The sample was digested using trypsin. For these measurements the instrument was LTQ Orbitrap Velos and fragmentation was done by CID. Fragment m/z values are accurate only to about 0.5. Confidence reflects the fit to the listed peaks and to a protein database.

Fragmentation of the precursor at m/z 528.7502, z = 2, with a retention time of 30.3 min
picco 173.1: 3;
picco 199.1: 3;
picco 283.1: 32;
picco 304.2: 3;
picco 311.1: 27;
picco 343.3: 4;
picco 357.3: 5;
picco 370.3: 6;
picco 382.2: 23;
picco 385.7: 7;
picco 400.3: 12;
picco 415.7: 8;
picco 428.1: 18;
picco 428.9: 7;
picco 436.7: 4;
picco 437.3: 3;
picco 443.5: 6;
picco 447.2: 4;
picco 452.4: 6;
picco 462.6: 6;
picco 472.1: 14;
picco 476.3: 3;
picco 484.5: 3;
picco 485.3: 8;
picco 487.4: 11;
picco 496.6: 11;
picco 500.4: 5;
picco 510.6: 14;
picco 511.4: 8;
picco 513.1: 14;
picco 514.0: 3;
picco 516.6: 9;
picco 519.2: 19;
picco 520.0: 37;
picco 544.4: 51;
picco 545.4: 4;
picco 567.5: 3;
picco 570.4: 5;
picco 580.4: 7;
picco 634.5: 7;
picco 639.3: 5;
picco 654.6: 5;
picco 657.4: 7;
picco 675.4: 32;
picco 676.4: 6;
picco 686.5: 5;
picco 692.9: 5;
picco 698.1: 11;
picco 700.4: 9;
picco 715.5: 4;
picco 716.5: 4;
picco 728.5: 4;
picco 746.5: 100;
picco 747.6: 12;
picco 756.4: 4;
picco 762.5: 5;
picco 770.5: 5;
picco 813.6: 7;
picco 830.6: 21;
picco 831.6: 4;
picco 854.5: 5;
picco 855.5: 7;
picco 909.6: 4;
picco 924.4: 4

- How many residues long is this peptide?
  Residues: 10.

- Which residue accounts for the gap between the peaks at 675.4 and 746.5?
  That is a gap of 71.1, so it matches alanine (A) (residue mass 71.0).

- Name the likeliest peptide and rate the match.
  YFAMGSGPAR - 0.99

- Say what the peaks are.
  283.1  a2
311.1  b2
343.3  y3
382.2  b3
400.3  y4
485.3  a4
487.4  y5
520.0  precursor-H2O^2
544.4  y6
545.4  y6 13C
570.4  b5
639.3  b6-H2O
675.4  y7
676.4  y7 13C
728.5  y8-H2O
746.5  y8
747.6  y8 13C
854.5  a9

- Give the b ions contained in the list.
  b2, b3 and b5.